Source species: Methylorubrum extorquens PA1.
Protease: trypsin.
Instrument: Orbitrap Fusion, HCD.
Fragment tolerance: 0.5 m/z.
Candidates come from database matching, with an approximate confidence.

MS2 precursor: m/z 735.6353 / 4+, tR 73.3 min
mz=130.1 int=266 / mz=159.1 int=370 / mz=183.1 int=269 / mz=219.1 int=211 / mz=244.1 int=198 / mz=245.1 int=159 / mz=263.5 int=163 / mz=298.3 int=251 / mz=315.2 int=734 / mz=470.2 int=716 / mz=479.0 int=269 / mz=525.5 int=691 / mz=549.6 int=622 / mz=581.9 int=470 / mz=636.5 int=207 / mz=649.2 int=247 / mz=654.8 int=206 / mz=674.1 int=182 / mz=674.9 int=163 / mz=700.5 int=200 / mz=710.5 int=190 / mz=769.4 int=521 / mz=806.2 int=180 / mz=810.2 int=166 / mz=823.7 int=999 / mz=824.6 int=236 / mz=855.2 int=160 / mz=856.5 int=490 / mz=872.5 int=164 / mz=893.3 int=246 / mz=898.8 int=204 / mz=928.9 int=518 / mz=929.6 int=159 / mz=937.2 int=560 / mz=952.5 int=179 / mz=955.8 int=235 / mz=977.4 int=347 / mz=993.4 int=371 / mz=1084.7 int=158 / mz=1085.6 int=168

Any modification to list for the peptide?
No, none to report.

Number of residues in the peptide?
25 residues long.

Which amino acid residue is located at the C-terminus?
Lysine, i.e. K.

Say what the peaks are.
{"y3": 315.2, "y5": 525.5, "y5 2+": 263.5, "y6": 654.8, "y7": 769.4, "y8": 955.8, "y9": 1084.7, "y16 2+": 952.5, "y23 3+": 898.8, "y24 3+": 937.2, "b12 2+": 710.5, "b14 2+": 823.7, "b14 3+": 549.6, "b15 3+": 581.9, "b16 2+": 928.9, "b17 2+": 993.4, "b20 3+": 806.2, "y3-NH3": 298.3, "y6-H2O": 636.5, "a2": 219.1, "Imm-W": 159.1}

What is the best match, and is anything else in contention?
MDQVLQHALVRQPEPIEWDEPLPAK
P(correct): 0.99

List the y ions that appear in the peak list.
y3, y5, y6, y7, y8, y9, y16, y23 and y24.